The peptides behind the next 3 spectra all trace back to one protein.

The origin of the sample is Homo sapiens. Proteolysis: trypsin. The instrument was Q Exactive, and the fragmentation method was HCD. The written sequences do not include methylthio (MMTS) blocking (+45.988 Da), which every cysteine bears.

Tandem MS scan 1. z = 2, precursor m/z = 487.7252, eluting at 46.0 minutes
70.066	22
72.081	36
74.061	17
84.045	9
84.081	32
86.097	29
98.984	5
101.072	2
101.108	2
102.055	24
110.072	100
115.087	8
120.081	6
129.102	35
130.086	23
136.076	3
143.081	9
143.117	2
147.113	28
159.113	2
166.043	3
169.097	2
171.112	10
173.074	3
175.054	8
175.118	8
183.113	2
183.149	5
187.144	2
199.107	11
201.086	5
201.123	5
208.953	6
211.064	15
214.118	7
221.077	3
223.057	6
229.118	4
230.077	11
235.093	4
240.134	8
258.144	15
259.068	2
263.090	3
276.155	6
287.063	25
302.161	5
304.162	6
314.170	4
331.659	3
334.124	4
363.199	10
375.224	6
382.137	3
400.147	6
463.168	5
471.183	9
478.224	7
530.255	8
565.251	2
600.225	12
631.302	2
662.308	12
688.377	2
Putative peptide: HCIAEVEK (confidence 0.99)
Peak assignments: immonium H 110.072, immonium V 72.081, y1-H2O 129.102, immonium K-NH3 84.081, immonium L/I 86.097, y1 147.113, b2 287.063, immonium E 102.055, y1-NH3 130.086, y2-H2O 258.144, b5 600.225, immonium E-H2O 84.045, b4 471.183, y2 276.155, b3 400.147, y3 375.224, internal CIAE 463.168, internal EV-CO 201.123, internal AE 201.086, internal CI-CO 235.093, internal CIA 334.124, internal IAE 314.170, internal EV 229.118, internal CI 263.090, b3-H2O 382.137, a2 259.068, immonium K 101.108

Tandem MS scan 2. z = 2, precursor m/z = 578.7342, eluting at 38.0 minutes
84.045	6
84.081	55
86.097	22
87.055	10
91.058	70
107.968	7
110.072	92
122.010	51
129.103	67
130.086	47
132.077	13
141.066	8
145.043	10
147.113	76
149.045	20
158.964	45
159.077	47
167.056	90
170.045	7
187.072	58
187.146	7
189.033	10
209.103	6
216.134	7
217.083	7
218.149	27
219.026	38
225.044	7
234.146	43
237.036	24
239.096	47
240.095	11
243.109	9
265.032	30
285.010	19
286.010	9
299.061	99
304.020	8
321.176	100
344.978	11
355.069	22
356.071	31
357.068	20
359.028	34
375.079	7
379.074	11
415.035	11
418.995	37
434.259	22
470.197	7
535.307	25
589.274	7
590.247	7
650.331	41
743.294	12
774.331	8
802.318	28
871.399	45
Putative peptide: CDNQDTISSK (confidence 0.99)
Peak assignments: y3 321.176, y1 147.113, y1-H2O 129.103, immonium K-NH3 84.081, a1 122.010, y1-NH3 130.086, y2 234.146, y6 650.331, b2 265.032, y5 535.307, a2 237.036, y4 434.259, immonium L/I 86.097, b3 379.074, immonium N 87.055, y2-H2O 216.134, immonium Q-NH3 84.045

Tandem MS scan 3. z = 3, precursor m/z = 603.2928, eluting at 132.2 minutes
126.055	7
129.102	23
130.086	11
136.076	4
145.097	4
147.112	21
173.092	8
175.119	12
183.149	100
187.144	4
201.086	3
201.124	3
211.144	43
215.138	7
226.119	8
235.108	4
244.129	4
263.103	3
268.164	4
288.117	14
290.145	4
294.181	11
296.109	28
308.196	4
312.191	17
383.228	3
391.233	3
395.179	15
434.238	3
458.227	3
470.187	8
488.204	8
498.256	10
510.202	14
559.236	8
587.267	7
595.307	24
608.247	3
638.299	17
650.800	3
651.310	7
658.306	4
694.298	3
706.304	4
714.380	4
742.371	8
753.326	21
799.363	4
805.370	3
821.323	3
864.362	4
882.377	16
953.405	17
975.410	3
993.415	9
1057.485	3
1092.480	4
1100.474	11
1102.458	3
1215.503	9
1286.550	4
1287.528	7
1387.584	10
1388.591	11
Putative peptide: LPPLTADFAEDKDVCK (confidence 0.99)
Peak assignments: a2 183.149, b2 211.144, y2 296.109, internal PPLTAD 595.307, y1-H2O 129.102, y6 753.326, y1 147.112, y8 953.405, internal PLT 312.191, y5 638.299, y7 882.377, y3 395.179, y4 510.202, internal TAD 288.117, y9 1100.474, y1-NH3 130.086, y12 isotope 1388.591, internal PLT-H2O 294.181, internal PLTAD 498.256, y12 1387.584, y10 1215.503, internal TA 173.092, internal LT 215.138, internal LT-CO 187.144, b3 308.196, internal DK 244.129, internal TA-CO 145.097, y7-H2O 864.362, y14²⁺ 799.363, internal DF-CO 235.108, y12²⁺ 694.298, internal PLTA 383.228, internal DF 263.103, y10²⁺ 608.247, internal AE 201.086, internal DKDV 458.227

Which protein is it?
Albumin (ALB, P02769, Bos taurus).

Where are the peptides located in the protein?
CDNQDTISSK (288-297), HCIAEVEK (311-318), LPPLTADFAEDKDVCK (325-340).

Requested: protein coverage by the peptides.
34 of 607 residues (6%).